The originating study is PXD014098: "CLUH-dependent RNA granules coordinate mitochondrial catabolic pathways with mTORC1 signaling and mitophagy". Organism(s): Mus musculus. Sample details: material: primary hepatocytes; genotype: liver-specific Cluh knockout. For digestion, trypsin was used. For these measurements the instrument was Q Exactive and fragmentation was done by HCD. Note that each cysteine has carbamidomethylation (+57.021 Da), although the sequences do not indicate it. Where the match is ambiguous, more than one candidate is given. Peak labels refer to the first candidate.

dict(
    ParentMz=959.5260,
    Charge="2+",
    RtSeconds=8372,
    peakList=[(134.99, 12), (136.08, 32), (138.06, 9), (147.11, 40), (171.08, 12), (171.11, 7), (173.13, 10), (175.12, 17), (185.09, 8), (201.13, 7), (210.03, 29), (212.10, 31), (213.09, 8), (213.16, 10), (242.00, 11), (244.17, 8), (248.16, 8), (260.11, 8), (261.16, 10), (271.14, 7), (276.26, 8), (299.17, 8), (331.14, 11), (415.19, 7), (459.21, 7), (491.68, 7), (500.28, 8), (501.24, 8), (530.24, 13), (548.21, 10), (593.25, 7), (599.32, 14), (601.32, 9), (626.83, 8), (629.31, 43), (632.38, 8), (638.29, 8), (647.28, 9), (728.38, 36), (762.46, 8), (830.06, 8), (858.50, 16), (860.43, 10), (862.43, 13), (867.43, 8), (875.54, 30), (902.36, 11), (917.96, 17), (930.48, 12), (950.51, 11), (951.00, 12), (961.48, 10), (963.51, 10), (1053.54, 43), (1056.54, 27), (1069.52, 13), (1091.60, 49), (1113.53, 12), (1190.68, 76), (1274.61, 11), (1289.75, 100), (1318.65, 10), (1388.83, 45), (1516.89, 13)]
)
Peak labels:
147.11  y1
248.16  y2
762.46  y7
875.54  y8
1091.60  y10
1190.68  y11
1289.75  y12
1388.83  y13
1516.89  y14
858.50  y17++
260.11  b3
331.14  b4
530.24  b6
629.31  b7
728.38  b8
601.32  a7
950.51  parent-H2O++
951.00  parent-NH3++
173.13  int(VT-CO)
201.13  int(VT)
271.14  int(AAQ)
299.17  int(AQV)
Sequence: AMGAAQVVVTDLSASRLTK (0.99)
PTMs: none
Formula: C81H144N24O27S
Precursor error: +1.1 ppm
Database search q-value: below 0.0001
From protein: Sorbitol dehydrogenase (Sord, Q64442)
Position in protein: 194-212
Residues whose order the peaks leave open: A1-M2, T10-D11, S13-L17